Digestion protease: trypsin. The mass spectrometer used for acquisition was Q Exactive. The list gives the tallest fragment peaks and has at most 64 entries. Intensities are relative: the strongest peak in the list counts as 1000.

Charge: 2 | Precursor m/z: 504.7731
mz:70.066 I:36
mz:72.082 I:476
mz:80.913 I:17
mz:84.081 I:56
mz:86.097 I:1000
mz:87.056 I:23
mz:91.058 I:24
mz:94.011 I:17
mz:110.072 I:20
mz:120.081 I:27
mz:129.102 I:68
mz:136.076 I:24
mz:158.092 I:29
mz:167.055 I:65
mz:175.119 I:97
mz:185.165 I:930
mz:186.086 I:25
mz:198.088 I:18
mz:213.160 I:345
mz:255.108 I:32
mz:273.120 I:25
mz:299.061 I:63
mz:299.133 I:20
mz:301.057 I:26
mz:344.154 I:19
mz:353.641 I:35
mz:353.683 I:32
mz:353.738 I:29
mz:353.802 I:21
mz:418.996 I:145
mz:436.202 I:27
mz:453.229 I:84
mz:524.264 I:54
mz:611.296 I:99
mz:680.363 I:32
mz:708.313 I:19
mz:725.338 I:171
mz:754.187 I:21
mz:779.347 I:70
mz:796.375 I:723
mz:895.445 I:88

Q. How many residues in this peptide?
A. Number of residues: 9.

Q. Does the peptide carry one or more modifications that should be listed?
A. None to report.

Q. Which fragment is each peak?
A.
imm. V: 72.082
imm. L/I: 86.097
imm. N: 87.056
imm. F: 120.081
y1-NH3: 158.092
y1: 175.119
a2: 185.165
internal-AN: 186.086
b2: 213.160
internal-ANS-H2O: 255.108
internal-ANS: 273.120
internal-ANSA: 344.154
y3-NH3: 436.202
y3: 453.229
y4: 524.264
y5: 611.296
y6-NH3: 708.313
y6: 725.338
y7-NH3: 779.347
y7: 796.375
y8: 895.445

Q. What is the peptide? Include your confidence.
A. LVANSAMFR 99%

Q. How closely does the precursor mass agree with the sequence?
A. Using the theoretical m/z of 504.7684, one obtains an error of +9.3 ppm.

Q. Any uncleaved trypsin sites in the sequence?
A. No missed cleavages.

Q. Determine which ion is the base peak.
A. The peak at m/z 86.097 is the ion imm. L/I, which here means the immonium ion of leucine or isoleucine.

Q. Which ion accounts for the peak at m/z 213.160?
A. The peak at m/z 213.160 is the ion b2, which here means the first 2 residues (LV), charge 1+.